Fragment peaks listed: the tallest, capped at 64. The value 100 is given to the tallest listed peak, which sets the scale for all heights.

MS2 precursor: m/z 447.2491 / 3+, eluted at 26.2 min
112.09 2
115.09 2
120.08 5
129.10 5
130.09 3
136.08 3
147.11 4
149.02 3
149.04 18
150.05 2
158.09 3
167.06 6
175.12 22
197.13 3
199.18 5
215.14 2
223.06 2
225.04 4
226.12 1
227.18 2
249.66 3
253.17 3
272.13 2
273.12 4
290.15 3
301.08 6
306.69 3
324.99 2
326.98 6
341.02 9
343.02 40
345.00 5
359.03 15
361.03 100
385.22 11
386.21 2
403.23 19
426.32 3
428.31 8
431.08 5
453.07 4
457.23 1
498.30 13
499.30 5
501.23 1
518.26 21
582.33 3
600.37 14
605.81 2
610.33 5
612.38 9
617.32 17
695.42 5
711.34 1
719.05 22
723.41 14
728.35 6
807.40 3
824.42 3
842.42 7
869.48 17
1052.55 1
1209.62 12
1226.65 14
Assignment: ILRDPQVDLDR - high, 99%
Molecular formula: C57H98N18O19; Calculated monoisotopic mass: 1338.7256 Da; Precursor mass error: -0.1 ppm; Bond coverage: 8 of 10; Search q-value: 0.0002; Species: Apis mellifera; Measured neutral mass: 1338.725 Da; Residues the ladder does not order: R3-D4, P5-Q6
Fragment ions:
| m/z | ion |
|---|---|
| 175.12 | y1 |
| 518.26 | y4 |
| 403.23 | y3 |
| 617.32 | y5 |
| 723.41 | b6 |
| 1226.65 | y10 |
| 498.30 | b4 |
| 1209.62 | y10-NH3 |
| 385.22 | y3-H2O |
| 728.35 | y6-NH3 |
| 695.42 | a6 |
| 199.18 | a2 |
| 273.12 | y2-NH3 |
| 158.09 | y1-NH3 |
| 824.42 | y7-H2O |
| 290.15 | y2 |
| 249.66 | b4++ |
| 272.13 | y2-H2O |
| 227.18 | b2 |
| 112.09 | R-NH3 immonium |
| 501.23 | y4-NH3 |

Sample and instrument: Material from Apis mellifera was analysed. Protease used: trypsin. Instrument: Q Exactive.